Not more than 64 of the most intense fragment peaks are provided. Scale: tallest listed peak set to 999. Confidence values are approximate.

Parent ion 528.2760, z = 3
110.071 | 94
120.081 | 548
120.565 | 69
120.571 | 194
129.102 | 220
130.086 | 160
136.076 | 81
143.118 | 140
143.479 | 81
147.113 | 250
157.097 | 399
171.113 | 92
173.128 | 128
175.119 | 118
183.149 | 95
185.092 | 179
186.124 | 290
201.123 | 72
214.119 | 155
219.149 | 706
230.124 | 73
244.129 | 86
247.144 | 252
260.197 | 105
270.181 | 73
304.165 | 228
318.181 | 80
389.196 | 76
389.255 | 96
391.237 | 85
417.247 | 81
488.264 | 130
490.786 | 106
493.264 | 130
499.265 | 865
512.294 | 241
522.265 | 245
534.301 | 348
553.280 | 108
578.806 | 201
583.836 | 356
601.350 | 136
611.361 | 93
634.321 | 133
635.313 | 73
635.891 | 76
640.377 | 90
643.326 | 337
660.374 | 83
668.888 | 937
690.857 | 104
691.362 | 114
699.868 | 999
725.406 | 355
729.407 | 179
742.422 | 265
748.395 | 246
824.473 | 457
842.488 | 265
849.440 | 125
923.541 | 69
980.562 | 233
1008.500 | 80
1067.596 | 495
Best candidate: SPLEIH[+57.0215]TIEDMIK
How sure: 75%
Peak assignments:
ion	m/z
y11^2+	699.868
y12^3+	499.265
a2	157.097
y10^2+	643.326
y1	147.113
y6	748.395
y8^2+	522.265
y1-H2O	129.102
y9^2+	578.806
b2	185.092
y1-NH3	130.086
y10-H2O^2+	634.321
y7	849.440
y11-NH3^2+	691.362
y2	260.197
y11-H2O^2+	690.857
imm H	110.071
y3	391.237
y5	635.313
a3	270.181

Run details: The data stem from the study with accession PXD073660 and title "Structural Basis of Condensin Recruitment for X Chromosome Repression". Derived from Caenorhabditis elegans. Experimental condition: treatment: BS3 cross-linking; dose: 0.5 mM BS3; extract: in-gel trypsin digest of cross-linked bands. Enzymatic digestion was performed using trypsin. Measurements were performed with Orbitrap Ascend as the instrument.